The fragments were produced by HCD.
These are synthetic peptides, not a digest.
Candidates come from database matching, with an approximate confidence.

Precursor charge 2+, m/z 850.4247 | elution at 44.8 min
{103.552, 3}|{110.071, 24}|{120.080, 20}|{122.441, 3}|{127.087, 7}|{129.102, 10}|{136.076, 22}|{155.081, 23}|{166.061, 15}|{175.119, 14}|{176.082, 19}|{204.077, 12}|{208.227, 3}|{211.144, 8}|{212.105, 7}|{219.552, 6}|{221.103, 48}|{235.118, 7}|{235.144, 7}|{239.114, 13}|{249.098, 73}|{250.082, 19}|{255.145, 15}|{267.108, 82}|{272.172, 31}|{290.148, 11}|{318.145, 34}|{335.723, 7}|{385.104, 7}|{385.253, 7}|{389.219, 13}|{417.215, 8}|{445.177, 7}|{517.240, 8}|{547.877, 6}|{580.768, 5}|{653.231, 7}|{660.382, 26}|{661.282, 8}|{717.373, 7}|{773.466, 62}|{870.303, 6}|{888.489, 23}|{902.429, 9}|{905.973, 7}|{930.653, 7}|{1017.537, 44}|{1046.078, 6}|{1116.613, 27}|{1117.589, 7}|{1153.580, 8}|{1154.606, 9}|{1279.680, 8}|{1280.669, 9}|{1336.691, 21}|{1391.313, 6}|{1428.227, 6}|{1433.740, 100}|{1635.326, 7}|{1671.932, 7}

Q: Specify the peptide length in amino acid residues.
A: Peptide length = 15 residues.

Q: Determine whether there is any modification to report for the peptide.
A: Negative.

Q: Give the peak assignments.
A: 175.12: y1+ +R | 272.17: y2+ +P | 385.25: y3+ +I | 660.38: y6+ +GAF | 773.47: y7+ +L | 888.49: y8+ +D | 1017.54: y9+ +E | 1116.61: y10+ +V | 1336.69: y12+ +GY | 1433.74: y13+ +P | 717.37: y13++ | 267.11: b2+ +EH | 255.15: y2-NH3+ | 249.10: b2-H2O+ | 239.11: a2+ | 127.09: internal PG-CO | 155.08: internal PG | 211.14: internal IP | 235.12: internal HP | 318.15: internal PGY | 389.22: internal LGAF | 417.22: internal PGYV | 661.28: internal PGYVED | 110.07: imm H | 120.08: imm F | 136.08: imm Y

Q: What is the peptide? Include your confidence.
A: EHPGYVEDLGAFIPR
ID confidence: 99%
Other candidates: none in contention

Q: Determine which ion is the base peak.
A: You are looking at y13+ at m/z 1433.740, which corresponds to the last 13 residues (PGYVEDLGAFIPR), charge 1+.

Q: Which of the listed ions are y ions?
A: y1, y2, y3, y6, y7, y8, y9, y10, y12 and y13.

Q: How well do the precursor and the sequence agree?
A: The error is -1.0 ppm relative to the theoretical m/z of 850.4256.

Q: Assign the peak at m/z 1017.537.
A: The signal at m/z 1017.537 corresponds to y9+, namely the last 9 residues (EDLGAFIPR), charge 1+.